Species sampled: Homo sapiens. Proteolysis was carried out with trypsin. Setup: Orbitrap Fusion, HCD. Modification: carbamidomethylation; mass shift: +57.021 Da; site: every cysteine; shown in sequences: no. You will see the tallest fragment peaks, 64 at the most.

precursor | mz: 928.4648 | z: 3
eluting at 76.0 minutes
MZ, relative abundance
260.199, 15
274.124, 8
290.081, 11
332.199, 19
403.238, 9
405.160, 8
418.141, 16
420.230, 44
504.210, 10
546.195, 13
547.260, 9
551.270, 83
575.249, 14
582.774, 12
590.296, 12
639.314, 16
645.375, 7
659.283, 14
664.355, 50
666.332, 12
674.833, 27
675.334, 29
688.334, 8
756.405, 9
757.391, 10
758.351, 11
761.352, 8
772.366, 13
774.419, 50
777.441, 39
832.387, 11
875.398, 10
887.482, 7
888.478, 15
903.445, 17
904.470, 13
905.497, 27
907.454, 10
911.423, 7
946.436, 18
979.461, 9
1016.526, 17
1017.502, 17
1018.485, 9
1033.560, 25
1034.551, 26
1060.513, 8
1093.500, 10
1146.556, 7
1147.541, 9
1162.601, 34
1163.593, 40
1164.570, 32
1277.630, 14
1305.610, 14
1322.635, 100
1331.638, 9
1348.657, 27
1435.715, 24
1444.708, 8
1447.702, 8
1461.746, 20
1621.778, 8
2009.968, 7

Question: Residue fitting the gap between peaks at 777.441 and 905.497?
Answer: Gap of 128.056 observed, consistent with residue mass 128.059 for glutamine (Q).

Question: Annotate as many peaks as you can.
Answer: y(2) +IK (260.199), y(3) +C (420.230), y(4) +M (551.270), y(5) +I (664.355), y(6) +L (777.441), y(7) +Q (905.497), y(8) +Q (1033.560), y(9) +E (1162.601), y(10) +C (1322.635), y(11) +I (1435.715), y(16) (2009.968), b(3) +AIF (332.199), b(4) +A (403.238), b(6) +NK (645.375), b(7) +E (774.419), b(10) +PYE (1163.593), b(11) +N (1277.630), b(11)^2+ (639.314), b(12) +A (1348.657), b(12)^2+ (674.833), b(13) +I (1461.746), b(14) +C (1621.778), b(18)^2+ (1060.513), y(7)-17 (888.478), y(10)-17 (1305.610), b(7)-18 (756.405), b(7)-17 (757.391), b(9)-18 (1016.526), b(9)-17 (1017.502), b(10)-17 (1146.556), b(12)-17 (1331.638), b(13)-17 (1444.708), internal-IC (274.124), internal-CE (290.081), internal-CEQ (418.141), internal-PYEN (504.210), internal-PYENA (575.249), internal-PYENAI (688.334), b(12)^2+ iso1 (675.334)

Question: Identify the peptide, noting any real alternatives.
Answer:
1. AIFANKEPYENAICEQQLIMCIK 0.99

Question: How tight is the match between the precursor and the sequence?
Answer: Theory gives m/z 928.4570; the error is then +8.4 ppm.